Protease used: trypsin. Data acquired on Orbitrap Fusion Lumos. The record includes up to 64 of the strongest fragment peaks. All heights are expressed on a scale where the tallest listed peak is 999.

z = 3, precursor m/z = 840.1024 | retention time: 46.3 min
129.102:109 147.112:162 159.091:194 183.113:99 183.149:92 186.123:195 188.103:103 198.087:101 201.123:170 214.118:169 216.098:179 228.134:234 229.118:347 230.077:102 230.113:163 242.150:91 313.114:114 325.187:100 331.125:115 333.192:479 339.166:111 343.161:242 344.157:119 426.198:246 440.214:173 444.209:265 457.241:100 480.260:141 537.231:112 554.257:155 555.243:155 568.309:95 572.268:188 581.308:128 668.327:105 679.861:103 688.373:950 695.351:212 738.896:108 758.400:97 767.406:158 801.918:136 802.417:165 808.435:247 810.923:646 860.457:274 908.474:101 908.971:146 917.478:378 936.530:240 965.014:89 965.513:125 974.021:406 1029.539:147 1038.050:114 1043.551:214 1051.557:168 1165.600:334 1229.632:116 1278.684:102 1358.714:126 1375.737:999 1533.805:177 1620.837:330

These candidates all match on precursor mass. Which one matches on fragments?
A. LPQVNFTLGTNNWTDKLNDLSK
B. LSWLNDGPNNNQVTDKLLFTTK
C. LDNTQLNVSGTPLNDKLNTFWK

LDNTQLNVSGTPLNDKLNTFWK, listed as C.

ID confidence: confident, 99%
Fragment matches:
129.102,y1-H2O
147.112,y1
159.091,W immonium
186.123,internal NV-CO
188.103,internal NT-CO
198.087,internal NT-H2O
201.123,a2
214.118,internal NV
216.098,internal NT
228.134,internal LN
229.118,b2
230.077,internal DN
230.113,internal TQ
242.150,internal QL
313.114,internal DNT-H2O
325.187,internal PLN
331.125,internal DNT
333.192,y2
343.161,b3
344.157,internal NTQ
426.198,b4-H2O
440.214,internal PLND
444.209,b4
457.241,internal NTQL
480.260,y3
554.257,b5-H2O
555.243,b5-NH3
568.309,internal PLNDK
572.268,b5
581.308,y4
668.327,b6-NH3
679.861,y11-NH3++
688.373,y11++
695.351,y5
738.896,y12++
758.400,y13-H2O++
767.406,y13++
801.918,y14-H2O++
802.417,y14-H2O++ iso1
808.435,y6
810.923,y14++
860.457,y15++
908.474,y16-H2O++
908.971,y16-NH3++
917.478,y16++
936.530,y7
965.014,y17-H2O++
965.513,y17-NH3++
974.021,y17++
1029.539,y18-NH3++
1038.050,y18++
1051.557,y8
1165.600,y9
1278.684,y10
1358.714,y11-NH3
1375.737,y11
1533.805,y13
1620.837,y14